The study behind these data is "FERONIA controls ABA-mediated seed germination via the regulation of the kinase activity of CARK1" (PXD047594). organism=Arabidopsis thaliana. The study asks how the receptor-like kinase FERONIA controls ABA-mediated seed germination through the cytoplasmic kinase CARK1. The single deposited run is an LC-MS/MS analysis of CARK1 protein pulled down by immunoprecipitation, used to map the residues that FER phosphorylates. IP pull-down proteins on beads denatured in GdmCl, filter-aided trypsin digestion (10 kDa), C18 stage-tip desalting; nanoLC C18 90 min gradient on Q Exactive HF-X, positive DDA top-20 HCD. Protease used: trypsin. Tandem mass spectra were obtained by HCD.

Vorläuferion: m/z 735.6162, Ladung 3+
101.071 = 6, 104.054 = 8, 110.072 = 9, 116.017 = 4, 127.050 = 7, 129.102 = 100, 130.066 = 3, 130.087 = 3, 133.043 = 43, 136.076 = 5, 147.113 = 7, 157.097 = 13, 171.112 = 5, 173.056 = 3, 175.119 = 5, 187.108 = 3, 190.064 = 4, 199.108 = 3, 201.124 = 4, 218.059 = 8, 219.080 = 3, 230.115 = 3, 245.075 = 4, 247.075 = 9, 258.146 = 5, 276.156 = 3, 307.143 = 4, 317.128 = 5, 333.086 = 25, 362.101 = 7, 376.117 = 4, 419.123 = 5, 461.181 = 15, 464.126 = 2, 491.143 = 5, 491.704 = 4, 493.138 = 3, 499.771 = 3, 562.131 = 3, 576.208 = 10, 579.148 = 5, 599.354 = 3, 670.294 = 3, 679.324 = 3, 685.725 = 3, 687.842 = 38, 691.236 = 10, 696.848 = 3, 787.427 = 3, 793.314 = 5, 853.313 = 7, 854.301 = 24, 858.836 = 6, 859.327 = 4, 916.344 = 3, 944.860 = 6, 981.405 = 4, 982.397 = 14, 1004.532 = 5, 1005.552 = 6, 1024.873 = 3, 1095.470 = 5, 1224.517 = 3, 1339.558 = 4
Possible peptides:
- GVC(cam)GDMDMDEIKYDDGN(-nh3)C(cam)K (more likely than not)
Observed mass: 2203.827 Da
Assigned peaks: 104.054 [imm. M], 129.102 [a_2], 130.087 [y_1-NH3], 133.043 [imm. C(cam)], 136.076 [imm. Y], 147.113 [y_1], 157.097 [b_2], 173.056 [int GD], 190.064 [int C(cam)G-CO], 218.059 [int C(cam)G], 219.080 [int DM-CO], 245.075 [int DE], 247.075 [int DM], 307.143 [y_2], 317.128 [b_3], 333.086 [int C(cam)GD], 362.101 [int DMD], 376.117 [int MDE], 419.123 [int GDMD], 461.181 [y_4], 464.126 [int C(cam)GDM], 491.143 [int DMDE], 491.704 [y_8^2], 576.208 [y_5], 691.236 [y_6], 793.314 [y_13^2], 854.301 [y_7], 858.836 [y_14^2], 916.344 [y_15^2], 944.860 [y_16^2], 982.397 [y_8], 1024.873 [y_17^2], 1095.470 [y_9], 1224.517 [y_10], 1339.558 [y_11]